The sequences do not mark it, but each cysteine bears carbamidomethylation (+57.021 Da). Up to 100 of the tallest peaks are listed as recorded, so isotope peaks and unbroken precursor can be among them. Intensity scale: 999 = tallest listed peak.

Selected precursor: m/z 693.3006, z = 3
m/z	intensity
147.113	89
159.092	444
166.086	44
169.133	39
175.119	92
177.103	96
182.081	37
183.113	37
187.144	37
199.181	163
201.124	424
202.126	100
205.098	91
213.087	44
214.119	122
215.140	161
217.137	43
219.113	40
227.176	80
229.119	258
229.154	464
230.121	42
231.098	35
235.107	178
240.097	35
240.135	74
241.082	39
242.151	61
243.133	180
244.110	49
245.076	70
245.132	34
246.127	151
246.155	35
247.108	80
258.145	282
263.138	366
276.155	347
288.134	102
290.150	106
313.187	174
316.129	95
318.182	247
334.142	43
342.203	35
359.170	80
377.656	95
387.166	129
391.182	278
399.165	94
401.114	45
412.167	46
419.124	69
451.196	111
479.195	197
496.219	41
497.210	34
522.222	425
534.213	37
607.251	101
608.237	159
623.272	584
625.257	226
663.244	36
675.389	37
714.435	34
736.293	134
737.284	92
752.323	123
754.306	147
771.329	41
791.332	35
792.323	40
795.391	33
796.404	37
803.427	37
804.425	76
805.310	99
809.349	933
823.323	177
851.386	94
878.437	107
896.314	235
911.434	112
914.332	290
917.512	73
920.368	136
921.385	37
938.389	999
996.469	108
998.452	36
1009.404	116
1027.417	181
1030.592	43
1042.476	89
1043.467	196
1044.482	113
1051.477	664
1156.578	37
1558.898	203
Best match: QYGFEECIIEWTMDEK
Conf.: 0.99
Next best: n/a
Modified residues: only the fixed ones
Elemental formula: C92H132N20O31S2
Monoisotopic mass: 2076.8809 Da
Explained intensity: 55%
Bonds covered: 12 of 15
Species: Nematostella vectensis
Observed mass: 2076.880 Da
Residues whose order the peaks leave open: Q1-F4
Interpreted peaks:
| m/z | ion |
|---|---|
| 147.113 | y1+ |
| 159.092 | immonium W |
| 177.103 | int GF-CO |
| 199.181 | int II-CO |
| 205.098 | int GF |
| 215.140 | int IE-CO |
| 227.176 | int II |
| 243.133 | int IE |
| 245.076 | int DE |
| 258.145 | y2-H2O+ |
| 276.155 | y2+ |
| 288.134 | int WT |
| 316.129 | int EW |
| 334.142 | int GFE |
| 391.182 | y3+ |
| 401.114 | int EEC-H2O |
| 419.124 | int EEC |
| 479.195 | b4-NH3+ |
| 496.219 | b4+ |
| 522.222 | y4+ |
| 607.251 | b5-H2O+ |
| 608.237 | b5-NH3+ |
| 623.272 | y5+ |
| 625.257 | b5+ |
| 736.293 | b6-H2O+ |
| 737.284 | b6-NH3+ |
| 754.306 | b6+ |
| 791.332 | y6-H2O+ |
| 792.323 | y6-NH3+ |
| 809.349 | y6+ |
| 914.332 | b7+ |
| 938.389 | y7+ |
| 1009.404 | b8-H2O+ |
| 1027.417 | b8+ |
| 1051.477 | y8+ |

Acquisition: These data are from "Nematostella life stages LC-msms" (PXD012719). Sample origin: Nematostella vectensis. Digestion: trypsin. The measurements were made on Q Exactive. Multiply charged fragments may be listed at their singly charged m/z, since the data were charge-deconvoluted.